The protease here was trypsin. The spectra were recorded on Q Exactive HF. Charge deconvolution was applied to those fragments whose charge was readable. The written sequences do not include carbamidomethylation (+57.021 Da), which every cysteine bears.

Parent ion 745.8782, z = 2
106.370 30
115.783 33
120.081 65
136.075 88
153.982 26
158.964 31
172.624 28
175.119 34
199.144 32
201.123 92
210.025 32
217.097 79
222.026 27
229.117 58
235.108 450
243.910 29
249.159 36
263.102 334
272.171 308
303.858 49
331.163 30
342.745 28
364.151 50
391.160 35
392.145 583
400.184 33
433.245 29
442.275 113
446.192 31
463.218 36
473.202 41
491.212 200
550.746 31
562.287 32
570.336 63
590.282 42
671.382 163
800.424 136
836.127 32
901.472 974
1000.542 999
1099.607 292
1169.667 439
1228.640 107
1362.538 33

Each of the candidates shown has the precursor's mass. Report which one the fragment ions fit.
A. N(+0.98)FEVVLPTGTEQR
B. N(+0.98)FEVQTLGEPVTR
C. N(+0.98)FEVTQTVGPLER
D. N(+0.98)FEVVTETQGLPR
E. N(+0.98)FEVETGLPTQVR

Candidate D: N(+0.98)FEVVTETQGLPR.

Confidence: firm, 98%
Annotated peaks: 1000.542 [y9], 901.472 [y8], 392.145 [b3], 235.108 [a2], 263.102 [b2], 272.171 [y2], 1099.607 [y10], 491.212 [b4], 671.382 [y6], 800.424 [y7], 442.275 [y4], 1228.640 [y11], 201.123 [VT internal], 120.081 [Imm-F], 570.336 [y5], 229.117 [EV internal], 364.151 [a3], 590.282 [b5], 473.202 [b4-H2O], 463.218 [a4], 175.119 [y1], 199.144 [VV internal], 562.287 [a5]